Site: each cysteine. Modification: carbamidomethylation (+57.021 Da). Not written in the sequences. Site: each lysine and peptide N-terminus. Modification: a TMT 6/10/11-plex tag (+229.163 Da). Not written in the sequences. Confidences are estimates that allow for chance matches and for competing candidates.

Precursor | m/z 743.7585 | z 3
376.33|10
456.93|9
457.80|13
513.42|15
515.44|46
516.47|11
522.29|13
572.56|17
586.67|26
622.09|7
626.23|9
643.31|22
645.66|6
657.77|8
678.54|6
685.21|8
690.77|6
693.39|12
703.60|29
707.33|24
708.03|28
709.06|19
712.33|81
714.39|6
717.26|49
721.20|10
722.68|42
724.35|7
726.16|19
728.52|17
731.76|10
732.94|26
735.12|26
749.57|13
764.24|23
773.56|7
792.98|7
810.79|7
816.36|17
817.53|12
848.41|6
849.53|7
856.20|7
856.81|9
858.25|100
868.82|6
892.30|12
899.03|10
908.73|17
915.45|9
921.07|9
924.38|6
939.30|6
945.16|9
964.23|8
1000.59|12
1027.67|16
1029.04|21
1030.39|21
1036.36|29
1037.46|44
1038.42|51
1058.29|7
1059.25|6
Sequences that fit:
- GLDGIKELEIGQAGSQR: 99%
PTMs: only the fixed ones | Molecular formula: C90[13C]8H167N25[15N]2O31 | Intensity explained: 27% | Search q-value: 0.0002 | Source protein: Condensin complex subunit 1 (NCAPD2, Q15021) | Organism: Homo sapiens | Observed mass: 2228.254 Da
Fragment annotation: 515.44 b3; 516.47 b3+i; 522.29 b6^2; 572.56 b4; 586.67 b7^2; 643.31 b8^2; 703.60 y7; 764.24 b10^2 or y12-H2O^2; 856.81 b12^2; 858.25 y14^2; 892.30 b13^2; 964.23 b15^2

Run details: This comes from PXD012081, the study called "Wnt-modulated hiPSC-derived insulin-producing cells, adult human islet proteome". Taxonomy: Homo sapiens. Sample conditions: run type: fraction series; material: hiPSC-derived pancreatic endocrine cells and adult pancreatic islets (mixed in TMT pool); extract: basic pH reversed-phase peptide fraction. Digestion: trypsin. Instrument: Orbitrap Fusion; fragmentation: CID. Fragment masses are of low resolution, good to about 0.5 m/z.